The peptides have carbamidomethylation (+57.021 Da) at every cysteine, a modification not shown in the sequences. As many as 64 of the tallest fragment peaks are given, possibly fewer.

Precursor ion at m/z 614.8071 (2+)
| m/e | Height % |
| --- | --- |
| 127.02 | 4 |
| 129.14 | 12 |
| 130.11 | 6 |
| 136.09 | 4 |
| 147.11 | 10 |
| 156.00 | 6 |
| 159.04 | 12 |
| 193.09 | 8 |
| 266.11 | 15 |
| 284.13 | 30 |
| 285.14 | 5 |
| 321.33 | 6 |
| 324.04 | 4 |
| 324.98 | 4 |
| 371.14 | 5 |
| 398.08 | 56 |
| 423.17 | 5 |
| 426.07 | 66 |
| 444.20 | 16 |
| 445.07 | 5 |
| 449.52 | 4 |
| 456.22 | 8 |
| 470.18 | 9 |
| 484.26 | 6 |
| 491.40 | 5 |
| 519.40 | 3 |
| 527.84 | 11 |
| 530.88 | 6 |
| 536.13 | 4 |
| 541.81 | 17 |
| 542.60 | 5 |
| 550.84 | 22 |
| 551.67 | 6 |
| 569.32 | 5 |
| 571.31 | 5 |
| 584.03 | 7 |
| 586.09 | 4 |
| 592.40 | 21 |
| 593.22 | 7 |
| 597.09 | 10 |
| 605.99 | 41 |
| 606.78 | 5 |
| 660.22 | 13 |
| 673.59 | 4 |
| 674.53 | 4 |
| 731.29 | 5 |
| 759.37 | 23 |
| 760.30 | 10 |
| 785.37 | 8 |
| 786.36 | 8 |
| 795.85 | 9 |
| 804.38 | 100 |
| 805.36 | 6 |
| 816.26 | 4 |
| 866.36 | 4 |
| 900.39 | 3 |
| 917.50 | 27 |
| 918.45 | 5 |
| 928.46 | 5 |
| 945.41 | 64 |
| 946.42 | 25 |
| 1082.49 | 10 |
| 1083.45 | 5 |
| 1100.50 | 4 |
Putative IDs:
1. RATDSEVWHK (confidence 0.99)
Calculated mass: 1227.5996 Da
Precursor error: +0.0 ppm
Intensity explained: 50%
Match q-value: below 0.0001
Source protein: Titin (TTN, Q8WZ42)
Protein positions: 14750-14759
Taxon: Homo sapiens
Precursor neutral mass: 1227.600 Da
Stretches of unproven order: R1-T3, S5-E6
Peak annotations:
mz,ion
129.14,a1
147.11,y1
159.04,imm. W
266.11,y2-H2O or b5++
284.13,y2
426.07,b4-H2O
444.20,b4
445.07,b4 M+1
470.18,y3
527.84,y9-H2O++
541.81,b9++
569.32,y4
605.99,precursor-H2O++
660.22,b6
759.37,b7
760.30,b7 M+1
785.37,y6
900.39,y7
928.46,b8-NH3
945.41,b8
946.42,b8 M+1
1082.49,b9
1083.45,b9 M+1

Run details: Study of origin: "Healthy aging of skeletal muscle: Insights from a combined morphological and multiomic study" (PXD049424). In terms of species, the sample is from Homo sapiens. Experimental condition: material: skeletal muscle biopsy; clinical group: healthy (no neuromuscular disorder); extract: whole tissue protein lysate, tryptic digest. Digestion was done with trypsin. Instrument = Orbitrap Fusion Lumos; fragmentation = HCD. Fragment m/z values are accurate only to about 0.5.